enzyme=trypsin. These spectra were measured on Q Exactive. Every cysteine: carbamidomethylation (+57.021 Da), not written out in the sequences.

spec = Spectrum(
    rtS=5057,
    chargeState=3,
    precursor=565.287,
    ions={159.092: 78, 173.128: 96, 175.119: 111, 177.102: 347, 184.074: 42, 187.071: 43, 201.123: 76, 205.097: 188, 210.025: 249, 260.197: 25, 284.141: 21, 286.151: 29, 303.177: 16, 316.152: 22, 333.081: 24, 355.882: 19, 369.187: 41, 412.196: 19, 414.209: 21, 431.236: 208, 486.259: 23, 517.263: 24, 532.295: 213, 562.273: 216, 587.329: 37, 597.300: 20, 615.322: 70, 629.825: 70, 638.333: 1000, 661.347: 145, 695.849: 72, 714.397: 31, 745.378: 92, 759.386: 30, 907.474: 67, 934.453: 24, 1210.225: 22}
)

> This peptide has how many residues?
Residue count: 15.

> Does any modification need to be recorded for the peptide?
No, none to report.

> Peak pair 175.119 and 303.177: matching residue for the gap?
The distance between the peaks is 128.058, which fits the residue mass of glutamine (Q), 128.059.

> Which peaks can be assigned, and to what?
y1 at 175.119, a2 at 177.102, b2 at 205.097, b3-H2O at 286.151, y2 at 303.177, internal PDR at 369.187, y4-NH3 at 414.209, y4 at 431.236, b9²⁺ at 517.263, y9²⁺ at 532.295, y5 at 562.273, internal PDRFV at 615.322, y11-NH3²⁺ at 629.825, y11²⁺ at 638.333, y6 at 661.347, y12²⁺ at 695.849, internal PDRFVV at 714.397, y13²⁺ at 745.378, y8 at 907.474

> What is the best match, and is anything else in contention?
GFVDPDRFVVMGAQR
Probability correct: 0.99
Competing matches: none close

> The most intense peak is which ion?
m/z 638.333 = y11²⁺; the last 11 residues (PDRFVVMGAQR), charge 2+.

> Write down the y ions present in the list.
y1, y2, y4, y5, y6, y8, y9, y11, y12 and y13.